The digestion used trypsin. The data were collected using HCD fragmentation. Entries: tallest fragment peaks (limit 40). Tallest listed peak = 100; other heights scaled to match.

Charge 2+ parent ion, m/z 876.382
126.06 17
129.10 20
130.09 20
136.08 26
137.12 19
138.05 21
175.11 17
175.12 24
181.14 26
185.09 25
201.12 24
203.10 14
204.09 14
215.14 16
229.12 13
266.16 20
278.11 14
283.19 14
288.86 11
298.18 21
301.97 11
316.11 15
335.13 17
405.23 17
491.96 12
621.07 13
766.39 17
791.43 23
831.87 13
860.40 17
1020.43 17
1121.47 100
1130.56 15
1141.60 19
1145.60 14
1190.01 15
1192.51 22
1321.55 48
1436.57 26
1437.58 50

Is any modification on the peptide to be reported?
Yes, list carbamidomethylation on C8.

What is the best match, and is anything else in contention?
TTLDEATC[Carbamidomethyl]YEYMVR
ID confidence: firm
Could also be: -

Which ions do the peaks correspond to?
imm Y at 136.08; a2 at 175.11; y1 at 175.12; b2-H2O at 185.09; int LD-CO at 201.12; b2 at 203.10; int TL at 215.14; int LD at 229.12; b3-H2O at 298.18; int DEA at 316.11; y3 at 405.23; y6 at 860.40; y7 at 1020.43; y8 at 1121.47; y9 at 1192.51; y10 at 1321.55; y11 at 1436.57

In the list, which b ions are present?
b2.

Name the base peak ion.
The ion at m/z 1121.47 is y8, corresponding to the last 8 residues (TCYEYMVR), charge 1+.